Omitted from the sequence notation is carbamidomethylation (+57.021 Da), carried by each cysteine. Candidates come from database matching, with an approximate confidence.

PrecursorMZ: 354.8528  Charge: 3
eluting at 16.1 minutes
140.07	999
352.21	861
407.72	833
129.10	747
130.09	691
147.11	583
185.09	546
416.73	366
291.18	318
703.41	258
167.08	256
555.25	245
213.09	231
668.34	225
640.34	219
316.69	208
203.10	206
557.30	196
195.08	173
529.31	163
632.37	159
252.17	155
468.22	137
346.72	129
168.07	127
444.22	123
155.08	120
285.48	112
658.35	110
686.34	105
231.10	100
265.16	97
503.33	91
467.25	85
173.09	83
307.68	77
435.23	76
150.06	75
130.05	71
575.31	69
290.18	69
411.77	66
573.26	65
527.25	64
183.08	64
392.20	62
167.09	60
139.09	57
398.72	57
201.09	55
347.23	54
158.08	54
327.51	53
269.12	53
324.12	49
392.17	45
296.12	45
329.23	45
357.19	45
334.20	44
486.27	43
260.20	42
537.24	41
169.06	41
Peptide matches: {"ETEAERSIK": "99%"}
PTMs: none; Elemental formula: C43H75N13O18; Precursor mass error: +1.2 ppm; Intensity explained: 53%; Bonds covered: 8 of 8; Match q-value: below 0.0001; Precursor neutral mass: 1061.537 Da; Residues whose order the peaks leave open: none
Marked peaks: 147.11 y1 | 260.20 y2 | 347.23 y3 | 503.33 y4 | 252.17 y4++ | 632.37 y5 | 316.69 y5++ | 703.41 y6 | 352.21 y6++ | 416.73 y7++ | 467.25 y8++ | 231.10 b2 | 129.10 y1-H2O | 130.09 y1-NH3 | 307.68 y5-H2O++ | 407.72 y7-H2O++ | 213.09 b2-H2O | 203.10 a2 | 173.09 int(EA-CO) | 183.08 int(EA-H2O) | 201.09 int(EA) | 357.19 int(AER) | 444.22 int(AERS) | 486.27 int(ERSI)

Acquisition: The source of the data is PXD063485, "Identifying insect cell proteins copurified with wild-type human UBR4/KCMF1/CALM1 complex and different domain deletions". This sample is of Trichoplusia ni origin. Sample conditions: strain: High Five cells; material: purified recombinant human UBR4/KCMF1/CALM1 complex with copurified insect proteins; extract: HisTrap affinity and size-exclusion purification. The protein sample was treated with trypsin for digestion. Fragmentation was carried out by HCD, with Orbitrap Exploris 480 as the instrument.